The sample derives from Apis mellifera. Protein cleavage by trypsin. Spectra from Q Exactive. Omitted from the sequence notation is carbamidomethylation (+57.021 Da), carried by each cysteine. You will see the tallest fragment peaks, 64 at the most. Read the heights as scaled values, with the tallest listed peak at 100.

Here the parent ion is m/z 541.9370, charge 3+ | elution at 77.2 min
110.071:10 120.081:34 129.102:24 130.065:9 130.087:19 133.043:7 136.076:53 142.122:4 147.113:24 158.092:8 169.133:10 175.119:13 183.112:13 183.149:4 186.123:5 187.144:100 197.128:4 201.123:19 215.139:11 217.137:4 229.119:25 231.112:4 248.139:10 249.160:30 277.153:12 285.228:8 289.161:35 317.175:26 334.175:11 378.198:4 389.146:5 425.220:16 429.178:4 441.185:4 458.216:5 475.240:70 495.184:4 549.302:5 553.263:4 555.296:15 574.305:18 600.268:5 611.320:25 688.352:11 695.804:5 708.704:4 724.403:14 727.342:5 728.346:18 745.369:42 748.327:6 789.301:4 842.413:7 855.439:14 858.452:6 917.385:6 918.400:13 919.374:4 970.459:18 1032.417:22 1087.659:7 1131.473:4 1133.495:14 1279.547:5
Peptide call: LYTIDCLGNVWGGR 0.99
Molecular formula: C72H110N20O21S; Theoretical neutral mass: 1622.7875 Da; Precursor error: +1.0 ppm; Share of listed intensity explained: 38%; Backbone bonds with an ion: 10 of 13; Protein: Bleomycin hydrolase (724901, A0A7M7FXU1); Protein's organism: Apis mellifera; Neutral mass: 1622.789 Da; Residues the ladder does not order: L1-Y2, D5-C6
Fragment ions: C(cam) immonium 133.043; Y immonium 136.076; y1-NH3 158.092; y1 175.119; a2 249.160; b2 277.153; y3 289.161; b3 378.198; int(IDC) 389.146; y4-NH3 458.216; y4 475.240; y5 574.305; y6 688.352; y7-NH3 728.346; y7 745.369; b6-H2O 748.327; y8 858.452; y10 1133.495